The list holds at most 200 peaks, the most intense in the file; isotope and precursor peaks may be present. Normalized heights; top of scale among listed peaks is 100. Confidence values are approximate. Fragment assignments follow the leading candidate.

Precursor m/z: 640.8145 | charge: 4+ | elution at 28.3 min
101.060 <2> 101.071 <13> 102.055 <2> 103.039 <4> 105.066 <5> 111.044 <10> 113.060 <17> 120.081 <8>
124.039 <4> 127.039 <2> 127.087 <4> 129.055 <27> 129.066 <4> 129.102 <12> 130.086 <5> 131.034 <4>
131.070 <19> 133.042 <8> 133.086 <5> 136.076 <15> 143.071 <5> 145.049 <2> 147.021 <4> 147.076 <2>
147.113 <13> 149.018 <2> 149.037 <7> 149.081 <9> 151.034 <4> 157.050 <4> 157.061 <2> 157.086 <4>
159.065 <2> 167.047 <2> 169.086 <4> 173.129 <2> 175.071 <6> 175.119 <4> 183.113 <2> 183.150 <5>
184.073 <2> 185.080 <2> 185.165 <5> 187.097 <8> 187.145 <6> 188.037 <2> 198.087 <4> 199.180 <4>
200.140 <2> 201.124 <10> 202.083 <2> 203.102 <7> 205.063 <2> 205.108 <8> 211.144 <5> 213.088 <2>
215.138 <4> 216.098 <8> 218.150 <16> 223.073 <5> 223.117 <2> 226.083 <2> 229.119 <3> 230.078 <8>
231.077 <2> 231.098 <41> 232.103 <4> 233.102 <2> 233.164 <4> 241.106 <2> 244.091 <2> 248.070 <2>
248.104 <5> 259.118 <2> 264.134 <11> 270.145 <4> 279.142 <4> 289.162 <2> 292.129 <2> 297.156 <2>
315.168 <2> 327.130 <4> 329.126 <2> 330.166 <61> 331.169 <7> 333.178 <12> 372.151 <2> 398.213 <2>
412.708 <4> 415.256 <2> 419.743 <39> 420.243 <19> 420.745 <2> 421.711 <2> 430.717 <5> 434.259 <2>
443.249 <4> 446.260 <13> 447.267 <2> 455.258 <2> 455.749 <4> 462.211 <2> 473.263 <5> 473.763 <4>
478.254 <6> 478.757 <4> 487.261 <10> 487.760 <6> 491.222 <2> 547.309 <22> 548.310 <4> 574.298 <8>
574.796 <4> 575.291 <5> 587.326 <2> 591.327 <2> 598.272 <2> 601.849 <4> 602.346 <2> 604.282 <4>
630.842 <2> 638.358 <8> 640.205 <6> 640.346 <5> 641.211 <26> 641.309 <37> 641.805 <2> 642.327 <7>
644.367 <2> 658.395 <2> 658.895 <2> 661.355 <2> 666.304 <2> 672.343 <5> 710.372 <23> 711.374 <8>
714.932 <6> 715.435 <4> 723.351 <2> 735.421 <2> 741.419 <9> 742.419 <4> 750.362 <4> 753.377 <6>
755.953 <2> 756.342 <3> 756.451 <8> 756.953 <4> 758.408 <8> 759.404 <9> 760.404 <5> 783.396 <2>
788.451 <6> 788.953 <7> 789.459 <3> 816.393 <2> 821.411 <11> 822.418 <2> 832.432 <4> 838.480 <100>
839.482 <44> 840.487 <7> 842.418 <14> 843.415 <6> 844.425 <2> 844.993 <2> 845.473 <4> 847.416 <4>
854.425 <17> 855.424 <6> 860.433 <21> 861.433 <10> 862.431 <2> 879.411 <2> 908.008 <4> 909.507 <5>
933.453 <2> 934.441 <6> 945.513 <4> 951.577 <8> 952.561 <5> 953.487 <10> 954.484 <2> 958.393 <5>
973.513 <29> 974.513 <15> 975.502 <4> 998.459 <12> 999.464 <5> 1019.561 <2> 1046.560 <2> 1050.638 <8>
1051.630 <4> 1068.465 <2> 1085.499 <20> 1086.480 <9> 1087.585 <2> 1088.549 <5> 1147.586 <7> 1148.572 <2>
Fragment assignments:
147.113 → y1 +K
218.150 → y2 +A
333.178 → y3 +D
446.260 → y4 +L
547.309 → y5 +T
710.372 → y6 +Y
998.459 → y8 +C[Carbamidomethyl]Q
1085.499 → y9 +S
205.063 → b2 +GM[Oxidation]
462.211 → b4 +TR
672.343 → b6 +PL
860.433 → b8 +ST
430.717 → b8++
973.513 → b9 +L
487.261 → b9++
587.326 → b11++ +IS
630.842 → b12++ +S
129.102 → y1-H2O
130.086 → y1-NH3
200.140 → y2-H2O
201.124 → y2-NH3
315.168 → y3-H2O
821.411 → y7-NH3
491.222 → y8-NH3++
1068.465 → y9-NH3
598.272 → y10-H2O++
398.213 → b4-CH4SO
842.418 → b8-H2O
421.711 → b8-H2O++
478.254 → b9-H2O++
832.432 → a8
945.513 → a9
330.166 → int(TLD)
415.256 → int(LSTL)
101.071 → Imm-Q
133.042 → Imm-C(cam)
136.076 → Imm-Y
331.169 → int(TLD) isotope
447.267 → y4 isotope
478.757 → b9-H2O++ isotope
487.760 → b9++ isotope
548.310 → y5 isotope
711.374 → y6 isotope
822.418 → y7-NH3 isotope
843.415 → b8-H2O isotope
844.425 → b8-H2O 2nd isotope
861.433 → b8 isotope
862.431 → b8 2nd isotope
974.513 → b9 isotope
999.464 → y8 isotope
Best hit: GM[Oxidation]TRPLSTLISSSQSC[Carbamidomethyl]QYTLDAK (confidence 0.99)
Modifications: oxidation on M2 and carbamidomethylation on C16 | Formula: C106H178N30O39S2 | Calculated monoisotopic mass: 2559.2309 Da | Error: -0.8 ppm | Share of listed intensity explained: 32% | Backbone bonds with an ion: 15 of 22 | Organism: Homo sapiens | Precursor neutral mass: 2559.229 Da | Order not shown by the fragments: G1-M2, T3-R4, P5-L6, S7-T8, I10-S11, S13-Q14, C16-Q17

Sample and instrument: The biological source of the sample is Homo sapiens. HDL isolated from plasma, digested; peptides separated by strong cation exchange in salt steps (2–500 mM) followed by reversed-phase LC-MS/MS on a Q Exactive. Sample conditions: material: high density lipoprotein (HDL) particles; clinical group: healthy control; fraction: SCX salt step 50 mM; method: 2D SCX/RP LC-MS/MS, Q Exactive. The digest was prepared with trypsin. Spectra were acquired by HCD fragmentation.